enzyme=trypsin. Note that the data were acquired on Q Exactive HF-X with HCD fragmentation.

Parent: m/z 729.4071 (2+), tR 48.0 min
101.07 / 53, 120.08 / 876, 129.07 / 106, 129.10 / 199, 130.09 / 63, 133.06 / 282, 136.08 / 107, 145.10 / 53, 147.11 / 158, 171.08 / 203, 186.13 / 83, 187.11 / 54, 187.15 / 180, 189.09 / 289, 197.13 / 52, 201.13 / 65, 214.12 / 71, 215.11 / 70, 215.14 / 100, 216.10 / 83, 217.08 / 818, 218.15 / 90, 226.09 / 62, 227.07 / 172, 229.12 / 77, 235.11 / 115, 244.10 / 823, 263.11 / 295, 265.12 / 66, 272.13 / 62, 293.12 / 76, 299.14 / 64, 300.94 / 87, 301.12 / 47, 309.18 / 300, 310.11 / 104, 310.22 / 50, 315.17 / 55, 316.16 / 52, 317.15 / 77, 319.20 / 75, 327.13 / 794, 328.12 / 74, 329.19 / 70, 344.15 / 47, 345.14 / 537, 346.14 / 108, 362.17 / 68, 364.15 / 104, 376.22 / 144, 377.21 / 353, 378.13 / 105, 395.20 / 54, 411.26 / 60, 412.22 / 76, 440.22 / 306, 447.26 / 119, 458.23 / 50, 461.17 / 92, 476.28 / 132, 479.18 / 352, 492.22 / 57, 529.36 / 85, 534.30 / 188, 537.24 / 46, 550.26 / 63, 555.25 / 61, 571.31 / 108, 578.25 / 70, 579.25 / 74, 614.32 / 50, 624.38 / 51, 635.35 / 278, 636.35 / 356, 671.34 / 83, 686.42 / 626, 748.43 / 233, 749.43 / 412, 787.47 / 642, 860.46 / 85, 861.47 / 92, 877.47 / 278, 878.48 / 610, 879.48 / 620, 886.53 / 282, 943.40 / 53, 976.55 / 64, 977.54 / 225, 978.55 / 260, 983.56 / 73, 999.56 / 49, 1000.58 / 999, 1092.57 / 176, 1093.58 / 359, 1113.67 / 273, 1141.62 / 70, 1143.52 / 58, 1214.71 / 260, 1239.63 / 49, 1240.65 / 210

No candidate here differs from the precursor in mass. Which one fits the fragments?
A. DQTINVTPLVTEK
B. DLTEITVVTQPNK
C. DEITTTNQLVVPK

A, which is DQTINVTPLVTEK.

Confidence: 99%
Annotated peaks: imm Q = 101.07, y1-H2O+ = 129.10, y1-NH3+ = 130.09, y1+ = 147.11, a2+ = 216.10, b2-H2O+ = 226.09, b2-NH3+ = 227.07, b2+ = 244.10, internal-PLV = 310.22, internal-NVT = 315.17, a3+ = 317.15, b3-H2O+ = 327.13, b3-NH3+ = 328.12, internal-TIN = 329.19, b3+ = 345.14, y3+ = 377.21, internal-VTPL = 411.26, internal-NVTP = 412.22, b4-H2O+ = 440.22, b4+ = 458.23, y4+ = 476.28, b5-NH3+ = 555.25, b6+ = 671.34, y6+ = 686.42, y7+ = 787.47, y8+ = 886.53, y9-NH3+ = 983.56, y9+ = 1000.58, y10+ = 1113.67, y11+ = 1214.71
Probable second peptide in the scan: TDFDVELTSAGTAK (2+, m/z 727.86): b2+ = 217.08, y2+ = 218.15, y3+ = 319.20, b3+ = 364.15, y4+ = 376.22, y5+ = 447.26, b4+ = 479.18, b5+ = 578.25, y7+ = 635.35, y8+ = 748.43, y9+ = 877.47